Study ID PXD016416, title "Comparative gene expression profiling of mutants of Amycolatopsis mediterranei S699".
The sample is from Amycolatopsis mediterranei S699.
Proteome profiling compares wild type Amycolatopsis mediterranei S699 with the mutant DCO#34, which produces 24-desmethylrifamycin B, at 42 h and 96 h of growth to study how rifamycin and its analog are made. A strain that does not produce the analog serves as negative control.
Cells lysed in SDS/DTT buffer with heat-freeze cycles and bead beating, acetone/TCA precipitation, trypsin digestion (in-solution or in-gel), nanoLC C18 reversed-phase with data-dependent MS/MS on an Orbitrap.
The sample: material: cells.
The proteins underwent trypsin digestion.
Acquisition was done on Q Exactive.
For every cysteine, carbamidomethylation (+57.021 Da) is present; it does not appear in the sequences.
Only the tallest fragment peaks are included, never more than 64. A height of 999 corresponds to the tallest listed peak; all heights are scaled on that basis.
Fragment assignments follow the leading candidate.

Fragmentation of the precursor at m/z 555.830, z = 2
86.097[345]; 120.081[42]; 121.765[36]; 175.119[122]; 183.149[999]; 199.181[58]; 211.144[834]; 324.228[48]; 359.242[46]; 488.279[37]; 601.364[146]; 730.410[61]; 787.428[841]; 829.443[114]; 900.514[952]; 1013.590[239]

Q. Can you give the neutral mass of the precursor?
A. 1109.645 Da, calculated as (m/z − 1.00728) × 2.

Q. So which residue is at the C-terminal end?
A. Residue: arginine (R).

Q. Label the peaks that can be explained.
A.
175.12: y1 +R
359.24: y3 +AL
488.28: y4 +E
601.36: y5 +I
730.41: y6 +E
787.43: y7 +G
900.51: y8 +I
1013.59: y9 +L
211.14: b2 +PL
324.23: b3 +I
183.15: a2
86.10: imm L/I

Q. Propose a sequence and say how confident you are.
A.
* PLIGEIEALR (99%)

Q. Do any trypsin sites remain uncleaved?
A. Zero.